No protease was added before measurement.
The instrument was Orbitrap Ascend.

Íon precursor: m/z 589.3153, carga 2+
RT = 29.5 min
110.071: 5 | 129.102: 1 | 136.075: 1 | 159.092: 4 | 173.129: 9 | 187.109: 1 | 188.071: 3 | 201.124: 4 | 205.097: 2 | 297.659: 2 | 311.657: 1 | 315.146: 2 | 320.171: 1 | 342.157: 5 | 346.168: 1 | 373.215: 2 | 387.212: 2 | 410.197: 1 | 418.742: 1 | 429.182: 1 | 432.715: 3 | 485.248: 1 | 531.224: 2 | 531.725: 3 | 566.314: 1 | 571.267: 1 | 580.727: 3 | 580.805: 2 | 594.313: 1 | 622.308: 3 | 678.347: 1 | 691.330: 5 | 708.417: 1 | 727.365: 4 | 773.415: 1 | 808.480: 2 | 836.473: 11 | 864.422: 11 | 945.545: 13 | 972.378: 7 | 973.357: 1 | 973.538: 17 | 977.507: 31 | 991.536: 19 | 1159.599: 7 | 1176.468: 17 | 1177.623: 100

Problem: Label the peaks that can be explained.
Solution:
205.097,y1 +W
342.157,y2 +H
571.267,y4 +TQ
727.365,y5 +R
864.422,y6 +H
432.715,y6++
977.507,y7 +I
201.124,b2 +TV
708.417,b6
836.473,b7 +Q
418.742,b7++
973.538,b8 +H
173.129,a2
808.480,a7
945.545,a8
580.805,parent-NH3++
1177.623,parent
110.071,imm H
159.092,imm W

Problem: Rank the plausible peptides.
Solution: TVIHRTQHW
Estimated confidence: confident

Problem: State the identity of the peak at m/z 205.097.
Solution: The ion observed at m/z 205.097 is y1. It represents the last residue (W), charge 1+.